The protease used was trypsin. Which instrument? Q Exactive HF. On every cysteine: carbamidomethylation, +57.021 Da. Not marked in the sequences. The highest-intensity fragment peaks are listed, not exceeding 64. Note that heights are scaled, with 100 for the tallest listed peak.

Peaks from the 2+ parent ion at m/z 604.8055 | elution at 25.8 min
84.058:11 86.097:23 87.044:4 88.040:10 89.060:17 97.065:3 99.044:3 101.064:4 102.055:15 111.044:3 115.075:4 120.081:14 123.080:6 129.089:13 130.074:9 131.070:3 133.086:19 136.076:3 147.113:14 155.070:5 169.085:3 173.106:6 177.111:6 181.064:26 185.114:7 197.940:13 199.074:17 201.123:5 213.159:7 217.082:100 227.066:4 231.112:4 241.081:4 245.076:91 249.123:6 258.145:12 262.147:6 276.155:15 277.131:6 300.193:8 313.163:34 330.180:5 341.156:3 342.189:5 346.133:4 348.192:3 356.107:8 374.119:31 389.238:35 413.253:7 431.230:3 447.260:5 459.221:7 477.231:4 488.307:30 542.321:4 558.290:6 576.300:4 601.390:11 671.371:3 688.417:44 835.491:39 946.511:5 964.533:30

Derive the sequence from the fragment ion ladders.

Precursor m/z 604.8055, charge 2+, neutral mass 1207.596 Da.

From a start of water plus a proton (19.018), the y ions read from the C-terminal end:
y1 147.113: +128.095 = K
y2 276.155: +129.042 = E
y3 389.238: +113.083 = L/I
y4 488.307: +99.069 = V
y5 601.390: +113.083 = L/I
y6 688.417: +87.027 = S
y7 835.491: +147.074 = F
y8 964.533: +129.042 = E
Last y ion to whole peptide (MH+): 244.07 = a gap that fits D + E, or M(+15.99) + P (order open)

b ions, from the N-terminus, starting at a proton (1.007):
b2 245.076: +244.069 = a gap that fits D + E, or M(+15.99) + P (order open)
b3 374.119: +129.043 = E

Putting the steps together: {244.069}EFSLVLEK. This is not a full sequence. Each L may be isoleucine.

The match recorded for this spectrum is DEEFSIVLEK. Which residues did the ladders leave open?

244.069 Da is DE, whose residues add up to 244.070.
Peptide mass: 1207.597 Da (calculated).

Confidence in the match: 99%
Fragment ions:
imm L/I: 86.097
a1+: 88.040
imm E: 102.055
imm F: 120.081
y1+: 147.113
internal SI: 201.123
internal IV: 213.159
a2+: 217.082
b2-H2O+: 227.066
b2+: 245.076
y2-H2O+: 258.145
y2+: 276.155
internal SIV: 300.193
internal FSI-H2O: 330.180
internal FSI: 348.192
b3-H2O+: 356.107
b3+: 374.119
y3+: 389.238
internal FSIV: 447.260
internal EFSI: 477.231
y4+: 488.307
y5+: 601.390
y6+: 688.417
y7+: 835.491
y8+: 964.533